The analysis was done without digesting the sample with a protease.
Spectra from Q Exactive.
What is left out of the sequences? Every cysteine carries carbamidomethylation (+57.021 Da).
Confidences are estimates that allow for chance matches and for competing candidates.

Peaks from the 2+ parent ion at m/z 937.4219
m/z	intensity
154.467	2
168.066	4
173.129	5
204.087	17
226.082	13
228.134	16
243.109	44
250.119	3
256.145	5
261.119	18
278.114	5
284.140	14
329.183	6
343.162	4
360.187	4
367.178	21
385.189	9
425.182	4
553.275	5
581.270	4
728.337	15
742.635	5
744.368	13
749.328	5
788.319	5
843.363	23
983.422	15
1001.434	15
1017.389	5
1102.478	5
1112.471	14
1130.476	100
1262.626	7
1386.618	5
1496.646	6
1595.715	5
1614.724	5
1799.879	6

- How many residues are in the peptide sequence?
  Residues: 17.

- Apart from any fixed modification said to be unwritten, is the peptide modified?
  None.

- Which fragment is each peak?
  261.119 y2
360.187 y3
744.368 y6
228.134 b3
343.162 b4
581.270 b6
728.337 b7
843.363 b8
1001.434 b10
1130.476 b11
243.109 y2-H2O
983.422 b10-H2O
1112.471 b11-H2O
1496.646 b14-H2O
1595.715 b15-H2O
553.275 a6
1102.478 a11
256.145 PW-CO internal
284.140 PW internal
329.183 TVQ internal
367.178 PWT-H2O internal
385.189 PWT internal

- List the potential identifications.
  IGGDTHFDSAEPWTVQN, near certain

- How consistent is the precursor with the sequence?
  The m/z calculates to 937.4212, so the error is +0.7 ppm.